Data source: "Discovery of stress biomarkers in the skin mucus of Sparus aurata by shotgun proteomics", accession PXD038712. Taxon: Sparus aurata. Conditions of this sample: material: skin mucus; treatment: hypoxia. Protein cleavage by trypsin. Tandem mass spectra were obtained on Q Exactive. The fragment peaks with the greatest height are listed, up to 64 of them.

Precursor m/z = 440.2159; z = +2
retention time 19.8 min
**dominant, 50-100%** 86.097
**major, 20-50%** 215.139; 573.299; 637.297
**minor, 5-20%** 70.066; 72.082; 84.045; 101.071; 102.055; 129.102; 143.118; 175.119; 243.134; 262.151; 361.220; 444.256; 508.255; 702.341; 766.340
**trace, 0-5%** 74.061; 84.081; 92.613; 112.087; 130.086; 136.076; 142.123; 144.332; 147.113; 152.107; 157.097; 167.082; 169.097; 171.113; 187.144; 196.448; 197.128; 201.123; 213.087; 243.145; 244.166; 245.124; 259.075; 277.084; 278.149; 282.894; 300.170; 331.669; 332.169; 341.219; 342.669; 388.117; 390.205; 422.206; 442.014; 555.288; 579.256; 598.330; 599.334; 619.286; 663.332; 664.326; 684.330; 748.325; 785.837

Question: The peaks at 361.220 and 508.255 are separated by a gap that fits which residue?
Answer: The two peaks differ by 147.035; this matches methionine (M) with oxidation, residue mass 147.035.

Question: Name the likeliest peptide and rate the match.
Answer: {"LEEM[Oxidation]VSR": "99%"}

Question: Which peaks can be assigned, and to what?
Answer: 72.082 = imm(V) | 84.045 = imm(E-H2O) | 86.097 = imm(L/I) | 102.055 = imm(E) | 112.087 = imm(R-NH3) | 175.119 = y1 | 215.139 = a2 | 243.134 = b2 | 245.124 = y2-NH3 | 259.075 = EM[Oxidation]-H2O internal | 262.151 = y2 | 277.084 = EM[Oxidation] internal | 361.220 = y3 | 444.256 = y4-CH4SO | 508.255 = y4 | 573.299 = y5-CH4SO | 619.286 = y5-H2O | 637.297 = y5 | 702.341 = y6-CH4SO | 748.325 = y6-H2O | 766.340 = y6

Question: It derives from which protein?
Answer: Tumor susceptibility 101a (tsg101a, A0A671Y0A4), residues 270 to 276.

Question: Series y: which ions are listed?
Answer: y1, y2, y3, y4, y5 and y6.

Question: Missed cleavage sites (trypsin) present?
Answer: No site was missed.